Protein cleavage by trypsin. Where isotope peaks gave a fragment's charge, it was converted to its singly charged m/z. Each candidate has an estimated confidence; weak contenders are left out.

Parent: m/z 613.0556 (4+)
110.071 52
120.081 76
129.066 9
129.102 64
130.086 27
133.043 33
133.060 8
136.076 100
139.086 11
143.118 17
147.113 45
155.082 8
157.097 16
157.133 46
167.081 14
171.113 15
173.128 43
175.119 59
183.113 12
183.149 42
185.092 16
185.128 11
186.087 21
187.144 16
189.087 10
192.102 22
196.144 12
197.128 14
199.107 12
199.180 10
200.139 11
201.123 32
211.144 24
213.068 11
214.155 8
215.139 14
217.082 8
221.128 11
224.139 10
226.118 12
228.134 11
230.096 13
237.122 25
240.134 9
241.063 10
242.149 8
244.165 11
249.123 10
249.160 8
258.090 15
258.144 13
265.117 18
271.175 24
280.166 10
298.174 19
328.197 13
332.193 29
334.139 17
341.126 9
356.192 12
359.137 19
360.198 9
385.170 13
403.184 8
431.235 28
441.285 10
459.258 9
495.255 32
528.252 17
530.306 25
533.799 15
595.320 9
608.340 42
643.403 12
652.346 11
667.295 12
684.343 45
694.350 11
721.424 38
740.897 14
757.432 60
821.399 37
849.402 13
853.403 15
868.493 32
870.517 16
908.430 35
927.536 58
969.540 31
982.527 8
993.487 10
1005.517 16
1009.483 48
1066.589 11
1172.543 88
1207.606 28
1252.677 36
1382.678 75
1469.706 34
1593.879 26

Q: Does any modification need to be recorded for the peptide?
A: No, there is none to report.

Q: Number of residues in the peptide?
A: It contains 22 residues.

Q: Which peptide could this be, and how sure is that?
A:
* YTSLSDVTLSPIYTSHGVTHDR (prob. 99%)

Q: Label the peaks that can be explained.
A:
immonium Y 136.076
y10 1172.543
y12 1382.678
y1 175.119
immonium H 110.071
y9 1009.483
y6 684.343
y7 821.399
y8 908.430
y13 1469.706
a2 237.122
int(LSP) 298.174
b2 265.117
y4 528.252
b3-18 334.139
b8-18 849.402
int(GVT) 258.144
b6 667.295
int(LSP-18) 280.166
int(GVT-18) 240.134
int(SLSD) 403.184

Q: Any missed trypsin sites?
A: None.

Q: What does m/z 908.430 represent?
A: Assignment for m/z 908.430: y8, i.e. the last 8 residues (SHGVTHDR), charge 1+.